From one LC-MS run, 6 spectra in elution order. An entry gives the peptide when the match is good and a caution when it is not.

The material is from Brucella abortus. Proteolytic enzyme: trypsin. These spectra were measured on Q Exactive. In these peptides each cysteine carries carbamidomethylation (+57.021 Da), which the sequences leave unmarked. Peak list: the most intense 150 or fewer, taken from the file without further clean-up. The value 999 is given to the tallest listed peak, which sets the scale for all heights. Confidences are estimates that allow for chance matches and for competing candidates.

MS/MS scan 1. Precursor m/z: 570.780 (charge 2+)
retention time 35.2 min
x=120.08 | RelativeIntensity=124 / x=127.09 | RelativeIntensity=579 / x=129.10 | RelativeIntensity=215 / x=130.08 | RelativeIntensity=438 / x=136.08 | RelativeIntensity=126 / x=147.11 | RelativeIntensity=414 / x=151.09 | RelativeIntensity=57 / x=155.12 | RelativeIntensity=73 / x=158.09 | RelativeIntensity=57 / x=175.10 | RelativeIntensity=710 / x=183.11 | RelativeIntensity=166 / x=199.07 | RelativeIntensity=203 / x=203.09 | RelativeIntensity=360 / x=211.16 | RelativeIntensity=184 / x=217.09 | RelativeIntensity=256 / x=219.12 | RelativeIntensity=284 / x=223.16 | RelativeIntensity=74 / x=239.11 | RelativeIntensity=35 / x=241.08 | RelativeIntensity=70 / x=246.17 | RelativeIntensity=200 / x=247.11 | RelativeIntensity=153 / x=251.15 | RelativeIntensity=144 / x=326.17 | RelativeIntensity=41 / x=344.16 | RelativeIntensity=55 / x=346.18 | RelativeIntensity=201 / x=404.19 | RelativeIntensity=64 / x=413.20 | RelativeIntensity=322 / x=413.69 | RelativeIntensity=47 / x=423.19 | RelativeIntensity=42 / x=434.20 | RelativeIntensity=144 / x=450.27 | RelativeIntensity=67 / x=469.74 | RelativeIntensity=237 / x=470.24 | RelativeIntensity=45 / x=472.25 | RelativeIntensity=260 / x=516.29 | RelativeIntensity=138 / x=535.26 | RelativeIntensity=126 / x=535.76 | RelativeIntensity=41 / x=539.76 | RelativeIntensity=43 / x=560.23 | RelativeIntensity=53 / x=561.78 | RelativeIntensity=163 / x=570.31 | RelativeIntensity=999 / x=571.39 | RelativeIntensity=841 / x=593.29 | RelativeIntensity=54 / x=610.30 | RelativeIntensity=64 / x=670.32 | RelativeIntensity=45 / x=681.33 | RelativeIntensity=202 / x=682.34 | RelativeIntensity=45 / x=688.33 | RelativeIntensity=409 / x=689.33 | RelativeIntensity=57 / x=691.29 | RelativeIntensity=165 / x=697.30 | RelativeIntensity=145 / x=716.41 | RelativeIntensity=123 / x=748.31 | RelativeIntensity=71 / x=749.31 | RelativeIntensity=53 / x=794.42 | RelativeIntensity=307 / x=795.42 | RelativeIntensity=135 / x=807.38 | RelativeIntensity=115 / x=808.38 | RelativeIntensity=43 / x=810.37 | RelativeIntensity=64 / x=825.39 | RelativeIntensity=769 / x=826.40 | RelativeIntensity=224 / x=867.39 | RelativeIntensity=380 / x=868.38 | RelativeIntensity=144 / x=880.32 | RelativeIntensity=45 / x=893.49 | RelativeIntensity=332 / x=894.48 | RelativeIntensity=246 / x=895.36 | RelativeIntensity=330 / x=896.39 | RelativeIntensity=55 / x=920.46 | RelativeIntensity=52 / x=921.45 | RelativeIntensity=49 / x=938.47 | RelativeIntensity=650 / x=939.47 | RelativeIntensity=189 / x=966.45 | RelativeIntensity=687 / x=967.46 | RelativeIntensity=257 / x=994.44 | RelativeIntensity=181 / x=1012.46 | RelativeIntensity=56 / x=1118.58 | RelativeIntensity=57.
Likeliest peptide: AMLHTDGFVK with a sodium ion in place of a proton (+21.982 Da); the site is not settled - 0.90
Organism: Brucella abortus
Interpreted peaks:
- y7, 825.39
- a9, 966.45
- y8, 938.47
- y1, 147.11
- y6, 688.33
- b2, 203.09
- y7++, 413.20
- a9 M+1, 967.46
- y8++, 469.74
- y7 M+1, 826.40
- y1-H2O, 129.10
- y8 M+1, 939.47
- b9, 994.44
- b6, 691.29
- prec-H2O++, 561.78
- y9++, 535.26
- imm(F), 120.08
- y7-H2O, 807.38
- b7, 748.31
- y4, 450.27
- y7-H2O++, 404.19
- y6 M+1, 689.33
- b7 M+1, 749.31
- y8-H2O, 920.46
- y8-H2O M+1, 921.45
- y8++ M+1, 470.24
- y6-H2O, 670.32
- y7-H2O M+1, 808.38

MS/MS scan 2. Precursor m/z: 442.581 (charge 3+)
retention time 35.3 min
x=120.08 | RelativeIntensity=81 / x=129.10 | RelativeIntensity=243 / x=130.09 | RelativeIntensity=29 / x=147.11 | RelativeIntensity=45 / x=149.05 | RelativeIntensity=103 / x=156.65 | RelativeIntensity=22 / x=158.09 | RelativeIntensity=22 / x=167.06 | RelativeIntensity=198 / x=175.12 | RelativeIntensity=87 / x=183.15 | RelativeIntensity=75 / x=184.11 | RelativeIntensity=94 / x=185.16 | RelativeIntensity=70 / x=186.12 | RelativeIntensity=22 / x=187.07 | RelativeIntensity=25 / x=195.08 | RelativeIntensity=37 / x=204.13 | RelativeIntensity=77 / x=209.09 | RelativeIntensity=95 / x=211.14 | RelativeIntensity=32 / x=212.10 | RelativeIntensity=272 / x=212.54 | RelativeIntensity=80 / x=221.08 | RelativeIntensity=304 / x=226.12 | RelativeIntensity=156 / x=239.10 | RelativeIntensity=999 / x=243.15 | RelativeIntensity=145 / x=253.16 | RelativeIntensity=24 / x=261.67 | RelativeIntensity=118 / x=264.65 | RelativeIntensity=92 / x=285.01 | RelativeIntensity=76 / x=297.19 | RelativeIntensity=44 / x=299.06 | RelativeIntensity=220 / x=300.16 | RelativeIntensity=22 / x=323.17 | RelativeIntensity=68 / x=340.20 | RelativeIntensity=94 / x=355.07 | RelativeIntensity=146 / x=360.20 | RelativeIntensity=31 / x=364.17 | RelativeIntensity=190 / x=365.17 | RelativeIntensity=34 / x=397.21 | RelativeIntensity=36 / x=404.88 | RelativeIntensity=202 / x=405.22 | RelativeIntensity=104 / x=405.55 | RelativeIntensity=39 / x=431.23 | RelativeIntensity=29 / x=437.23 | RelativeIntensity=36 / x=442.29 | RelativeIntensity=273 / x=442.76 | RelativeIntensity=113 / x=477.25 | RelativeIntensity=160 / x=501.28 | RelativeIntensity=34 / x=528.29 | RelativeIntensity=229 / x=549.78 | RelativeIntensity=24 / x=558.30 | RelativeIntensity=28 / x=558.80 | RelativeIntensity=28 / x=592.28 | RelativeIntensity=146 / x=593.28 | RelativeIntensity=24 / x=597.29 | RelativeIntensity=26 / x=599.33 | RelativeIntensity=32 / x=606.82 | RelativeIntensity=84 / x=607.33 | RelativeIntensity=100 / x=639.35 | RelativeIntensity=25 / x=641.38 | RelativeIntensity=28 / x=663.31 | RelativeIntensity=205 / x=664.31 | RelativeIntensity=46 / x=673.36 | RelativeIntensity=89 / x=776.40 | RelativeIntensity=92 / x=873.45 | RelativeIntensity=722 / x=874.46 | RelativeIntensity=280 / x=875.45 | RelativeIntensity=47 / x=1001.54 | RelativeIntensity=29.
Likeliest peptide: LPNKPLADICGK - 0.99
Calculated monoisotopic mass: 1324.7173 Da
Cleavages seen: 11 of 11
Organism: Brucella abortus
Interpreted peaks:
- y8, 873.45
- y8 M+1, 874.46
- y1-H2O, 129.10
- y6, 663.31
- y11+++, 404.88
- y3, 364.17
- y4, 477.25
- y5, 592.28
- y11+++ M+1, 405.22
- y11++ M+1, 607.33
- PNK internal, 340.20
- y7, 776.40
- y11++, 606.82
- y2, 204.13
- a2, 183.15
- y6 M+1, 664.31
- y1, 147.11
- a3, 297.19
- y11+++ M+2, 405.55
- y8++, 437.23
- PLAD internal, 397.21
- y3 M+1, 365.17
- y9++, 501.28
- b2, 211.14
- y1-NH3, 130.09
- y9, 1001.54
- y10++, 558.30
- y10++ M+1, 558.80
- y5 M+1, 593.28
- y10-NH3++, 549.78
- LAD internal, 300.16
- y2-H2O, 186.12

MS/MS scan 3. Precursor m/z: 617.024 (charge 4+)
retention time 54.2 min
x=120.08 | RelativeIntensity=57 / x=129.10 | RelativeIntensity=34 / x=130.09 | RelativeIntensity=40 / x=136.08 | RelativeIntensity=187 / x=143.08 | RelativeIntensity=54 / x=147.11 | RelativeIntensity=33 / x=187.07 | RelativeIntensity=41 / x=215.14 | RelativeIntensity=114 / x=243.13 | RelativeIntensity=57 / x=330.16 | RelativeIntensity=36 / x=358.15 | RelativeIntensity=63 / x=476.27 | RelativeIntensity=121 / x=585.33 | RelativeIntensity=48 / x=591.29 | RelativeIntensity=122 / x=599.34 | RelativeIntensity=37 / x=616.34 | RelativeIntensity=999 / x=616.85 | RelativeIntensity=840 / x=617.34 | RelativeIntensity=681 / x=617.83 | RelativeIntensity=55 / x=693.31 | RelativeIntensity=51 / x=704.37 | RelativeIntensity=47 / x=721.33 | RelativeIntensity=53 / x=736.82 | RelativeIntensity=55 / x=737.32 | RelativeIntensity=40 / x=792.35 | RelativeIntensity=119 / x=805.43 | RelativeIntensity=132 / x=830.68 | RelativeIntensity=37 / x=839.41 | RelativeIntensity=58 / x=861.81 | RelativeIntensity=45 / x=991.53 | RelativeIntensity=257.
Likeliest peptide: YGHYSLAAESMYDHSFQWGSK as its M+1 isotope - 0.90
Calculated monoisotopic mass: 2463.0590 Da
Cleavages seen: 6 of 20
Organism: Brucella abortus
Interpreted peaks:
- imm(Y), 136.08
- y13-H2O++, 792.35
- b3, 358.15
- y7, 839.41
- imm(F), 120.08
- y12++, 736.82
- b6, 721.33
- y11++, 693.31
- y12++ M+1, 737.32
- y1-NH3, 130.09
- y1-H2O, 129.10
- y1, 147.11

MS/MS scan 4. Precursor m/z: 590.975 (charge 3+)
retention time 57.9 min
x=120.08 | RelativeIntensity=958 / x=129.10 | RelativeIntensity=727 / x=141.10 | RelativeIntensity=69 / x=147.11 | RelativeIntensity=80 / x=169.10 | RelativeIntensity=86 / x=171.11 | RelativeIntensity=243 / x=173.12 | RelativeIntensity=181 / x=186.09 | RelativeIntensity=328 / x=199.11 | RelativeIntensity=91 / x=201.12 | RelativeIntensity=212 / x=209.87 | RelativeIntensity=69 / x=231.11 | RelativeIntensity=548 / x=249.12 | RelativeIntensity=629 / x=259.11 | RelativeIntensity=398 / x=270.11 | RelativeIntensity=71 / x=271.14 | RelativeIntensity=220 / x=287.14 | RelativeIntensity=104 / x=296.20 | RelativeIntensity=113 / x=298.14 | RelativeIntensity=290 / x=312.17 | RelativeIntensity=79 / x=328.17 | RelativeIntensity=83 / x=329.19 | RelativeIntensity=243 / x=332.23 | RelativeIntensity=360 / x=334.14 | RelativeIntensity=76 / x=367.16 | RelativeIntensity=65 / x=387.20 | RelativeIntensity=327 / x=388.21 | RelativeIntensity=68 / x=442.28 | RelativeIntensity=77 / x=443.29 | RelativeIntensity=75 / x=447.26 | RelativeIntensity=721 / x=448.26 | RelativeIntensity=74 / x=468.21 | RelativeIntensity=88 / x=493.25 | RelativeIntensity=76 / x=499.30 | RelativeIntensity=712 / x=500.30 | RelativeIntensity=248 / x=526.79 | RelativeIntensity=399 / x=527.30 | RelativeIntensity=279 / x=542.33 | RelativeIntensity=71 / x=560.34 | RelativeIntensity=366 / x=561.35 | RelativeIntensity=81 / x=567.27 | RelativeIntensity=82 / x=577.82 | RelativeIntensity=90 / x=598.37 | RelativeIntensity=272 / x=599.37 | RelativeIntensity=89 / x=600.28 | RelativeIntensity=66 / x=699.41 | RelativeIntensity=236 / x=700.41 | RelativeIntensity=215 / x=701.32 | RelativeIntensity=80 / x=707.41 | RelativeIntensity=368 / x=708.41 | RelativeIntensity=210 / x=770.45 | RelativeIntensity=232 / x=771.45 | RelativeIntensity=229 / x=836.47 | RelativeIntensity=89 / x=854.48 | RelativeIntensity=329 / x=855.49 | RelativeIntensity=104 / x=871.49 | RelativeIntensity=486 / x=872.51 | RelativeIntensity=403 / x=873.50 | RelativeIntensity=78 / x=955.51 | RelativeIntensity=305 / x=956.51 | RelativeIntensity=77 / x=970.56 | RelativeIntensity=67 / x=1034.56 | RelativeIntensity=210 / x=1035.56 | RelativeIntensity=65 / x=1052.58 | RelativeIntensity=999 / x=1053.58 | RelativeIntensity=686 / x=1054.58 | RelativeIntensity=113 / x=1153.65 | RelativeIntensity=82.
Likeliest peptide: EFGVNATPTFFIN[+0.9840]GKK - 0.99
Calculated monoisotopic mass: 1769.8988 Da
Cleavages seen: 9 of 15
Organism: Brucella abortus
Interpreted peaks:
- y9, 1052.58
- imm(F), 120.08
- y1-H2O, 129.10
- y4, 447.26
- y9 M+1, 1053.58
- a2, 249.12
- y9++, 526.79
- b2-H2O, 259.11
- y6, 707.41
- y5, 560.34
- y3, 332.23
- y7, 854.48
- NA internal, 186.09
- y8, 955.51
- y9++ M+1, 527.30
- TP-CO internal, 171.11
- GVN internal, 271.14
- y6 M+1, 708.41
- y9-H2O, 1034.56
- y9 M+2, 1054.58
- y7 M+1, 855.49
- NAT internal, 287.14
- TP internal, 199.11
- y5 M+1, 561.35
- b7-H2O, 701.32
- y1, 147.11
- b3, 334.14
- PTFF internal, 493.25
- y4 M+1, 448.26
- b6-H2O, 600.28
- y9-H2O M+1, 1035.56

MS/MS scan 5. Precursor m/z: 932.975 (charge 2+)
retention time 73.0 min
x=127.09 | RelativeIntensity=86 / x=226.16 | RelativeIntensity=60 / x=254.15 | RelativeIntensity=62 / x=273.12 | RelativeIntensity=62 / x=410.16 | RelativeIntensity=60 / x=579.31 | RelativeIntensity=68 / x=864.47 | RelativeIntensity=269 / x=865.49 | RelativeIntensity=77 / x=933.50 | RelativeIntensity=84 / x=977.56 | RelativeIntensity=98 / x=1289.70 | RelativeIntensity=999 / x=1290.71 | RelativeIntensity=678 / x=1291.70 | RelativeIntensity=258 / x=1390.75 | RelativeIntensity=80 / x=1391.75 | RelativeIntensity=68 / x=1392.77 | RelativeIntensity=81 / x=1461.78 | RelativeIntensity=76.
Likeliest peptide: MSGQATPSQIGGFLMALR - 0.90
Calculated monoisotopic mass: 1863.9335 Da
Cleavages seen: 5 of 17
Organism: Brucella abortus
Interpreted peaks:
- y12, 1289.70
- y12 M+1, 1290.71
- y8, 864.47
- y9, 977.56
- y13, 1390.75
- y8 M+1, 865.49
- y14, 1461.78
- y13 M+1, 1391.75
- SGQ internal, 273.12

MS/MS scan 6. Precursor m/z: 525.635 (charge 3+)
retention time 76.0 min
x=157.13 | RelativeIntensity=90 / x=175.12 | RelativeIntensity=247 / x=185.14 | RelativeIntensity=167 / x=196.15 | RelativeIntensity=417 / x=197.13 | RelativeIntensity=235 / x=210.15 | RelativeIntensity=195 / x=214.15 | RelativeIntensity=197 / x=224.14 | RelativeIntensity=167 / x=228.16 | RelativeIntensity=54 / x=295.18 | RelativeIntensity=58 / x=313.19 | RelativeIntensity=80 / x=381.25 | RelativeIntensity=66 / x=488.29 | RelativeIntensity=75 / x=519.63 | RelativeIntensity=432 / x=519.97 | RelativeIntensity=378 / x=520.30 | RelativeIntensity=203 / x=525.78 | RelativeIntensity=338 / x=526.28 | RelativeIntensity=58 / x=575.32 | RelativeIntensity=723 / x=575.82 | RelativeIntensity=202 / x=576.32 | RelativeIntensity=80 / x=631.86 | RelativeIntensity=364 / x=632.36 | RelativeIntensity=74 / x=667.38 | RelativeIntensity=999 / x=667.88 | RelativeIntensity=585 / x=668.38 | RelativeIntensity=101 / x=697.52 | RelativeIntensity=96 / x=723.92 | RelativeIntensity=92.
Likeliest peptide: QLAIVLEAVQLAER plus a sodium ion in place of a proton (+21.982 Da), site not determined - 0.40; another sequence or form - 0.60
Interpreted peaks:
- y12++, 667.38
- y10++, 575.32
- y12++ M+1, 667.88
- prec-H2O+++, 519.63
- prec-H2O+++ M+1, 519.97
- y11++, 631.86
- y1, 175.12
- prec-H2O+++ M+2, 520.30
- y10++ M+1, 575.82
- a2, 214.15
- b2-H2O, 224.14
- y12++ M+2, 668.38
- y13++, 723.92
- b3, 313.19
- y10++ M+2, 576.32
- y4, 488.29
- y11++ M+1, 632.36
- b3-H2O, 295.18